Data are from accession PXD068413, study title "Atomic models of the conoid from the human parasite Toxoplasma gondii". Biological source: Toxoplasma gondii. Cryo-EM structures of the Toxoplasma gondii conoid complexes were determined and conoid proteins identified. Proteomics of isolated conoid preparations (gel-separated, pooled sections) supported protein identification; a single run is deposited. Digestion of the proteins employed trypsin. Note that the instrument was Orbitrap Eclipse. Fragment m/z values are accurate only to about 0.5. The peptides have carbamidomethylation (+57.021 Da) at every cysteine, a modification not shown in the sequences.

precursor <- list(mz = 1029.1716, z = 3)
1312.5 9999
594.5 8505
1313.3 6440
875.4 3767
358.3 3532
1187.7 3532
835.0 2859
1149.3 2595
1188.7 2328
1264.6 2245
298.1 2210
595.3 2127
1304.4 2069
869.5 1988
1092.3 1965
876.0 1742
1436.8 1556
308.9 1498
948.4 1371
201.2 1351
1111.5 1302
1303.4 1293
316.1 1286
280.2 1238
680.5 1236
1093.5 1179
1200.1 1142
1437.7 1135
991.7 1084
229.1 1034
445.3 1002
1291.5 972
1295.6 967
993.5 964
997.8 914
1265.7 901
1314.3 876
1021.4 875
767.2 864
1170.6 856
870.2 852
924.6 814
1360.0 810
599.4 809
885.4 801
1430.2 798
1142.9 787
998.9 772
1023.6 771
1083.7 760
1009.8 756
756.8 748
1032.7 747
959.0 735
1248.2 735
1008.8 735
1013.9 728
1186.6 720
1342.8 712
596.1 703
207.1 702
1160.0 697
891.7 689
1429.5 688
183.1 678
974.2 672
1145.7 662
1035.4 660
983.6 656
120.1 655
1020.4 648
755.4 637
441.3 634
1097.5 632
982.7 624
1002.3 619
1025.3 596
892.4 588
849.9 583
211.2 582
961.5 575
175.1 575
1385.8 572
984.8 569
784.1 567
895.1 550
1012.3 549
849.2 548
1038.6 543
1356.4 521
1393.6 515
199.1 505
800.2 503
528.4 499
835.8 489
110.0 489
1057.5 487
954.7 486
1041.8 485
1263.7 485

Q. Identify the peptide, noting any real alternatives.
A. EVSFPETLNSSIIHGDGDPSTFRPQAQR
Match probability: 99%

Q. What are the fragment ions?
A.
H immonium 110.0
F immonium 120.1
y1 175.1
a2 201.2
b2 229.1
b3-18 298.1
b3 316.1
b4-18 445.3
y10^2 594.5
y5 599.4
y12^2 680.5
y6 755.4
y15^2 835.0
y24^3 875.4
b8-18 or y7-17 885.4
y16^2 891.7
b17^2 892.4
y17^2 948.4
y18^2 991.7
y20^2 or b21^2 1092.3
y10-17 1170.6
y10 1187.7
y10 13C 1188.7
y23^2 1263.7
y24^2 1312.5
y25^2 1385.8
y26^2 1429.5